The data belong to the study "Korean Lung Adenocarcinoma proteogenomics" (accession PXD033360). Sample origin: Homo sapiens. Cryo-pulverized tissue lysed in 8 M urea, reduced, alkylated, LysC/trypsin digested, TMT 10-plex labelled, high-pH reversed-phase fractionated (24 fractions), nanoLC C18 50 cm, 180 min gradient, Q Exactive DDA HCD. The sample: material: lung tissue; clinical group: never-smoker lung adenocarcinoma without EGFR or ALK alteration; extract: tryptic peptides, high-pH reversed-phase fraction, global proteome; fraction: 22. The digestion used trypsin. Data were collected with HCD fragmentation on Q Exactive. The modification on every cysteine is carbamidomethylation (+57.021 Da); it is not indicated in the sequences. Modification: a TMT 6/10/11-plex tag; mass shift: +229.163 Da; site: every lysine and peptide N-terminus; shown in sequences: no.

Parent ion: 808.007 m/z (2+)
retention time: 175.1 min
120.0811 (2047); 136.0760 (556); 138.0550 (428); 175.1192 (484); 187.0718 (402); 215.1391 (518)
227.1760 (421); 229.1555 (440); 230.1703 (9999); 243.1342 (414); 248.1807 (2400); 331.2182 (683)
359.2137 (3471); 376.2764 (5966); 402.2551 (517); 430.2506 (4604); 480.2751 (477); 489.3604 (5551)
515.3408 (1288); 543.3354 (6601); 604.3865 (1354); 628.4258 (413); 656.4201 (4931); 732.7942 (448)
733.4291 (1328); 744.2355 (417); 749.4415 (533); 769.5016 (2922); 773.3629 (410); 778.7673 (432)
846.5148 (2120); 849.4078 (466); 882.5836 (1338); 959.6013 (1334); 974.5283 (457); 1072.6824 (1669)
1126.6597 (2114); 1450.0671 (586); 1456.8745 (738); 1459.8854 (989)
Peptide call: EALLLLEDIK
Certainty: very strong, 99%
Next best: none found
Modified residues: only the fixed ones
Theoretical neutral mass: 1614.0010 Da
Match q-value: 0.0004
Taxon: Homo sapiens
Observed mass: 1613.999 Da
Order not shown by the fragments: none
Marked peaks: 215.14 LE-CO internal, 227.18 LL internal, 230.17 intact tag, 243.13 LE internal, 331.22 a1+, 359.21 b1+, 376.28 y1+, 402.26 a2+, 430.25 b2+, 489.36 y2+, 515.34 a3+, 543.34 b3+, 604.39 y3+, 628.43 a4+, 656.42 b4+, 733.43 y4+, 769.50 b5+, 846.51 y5+, 882.58 b6+, 959.60 y6+, 1072.68 y7+, 1126.66 b8+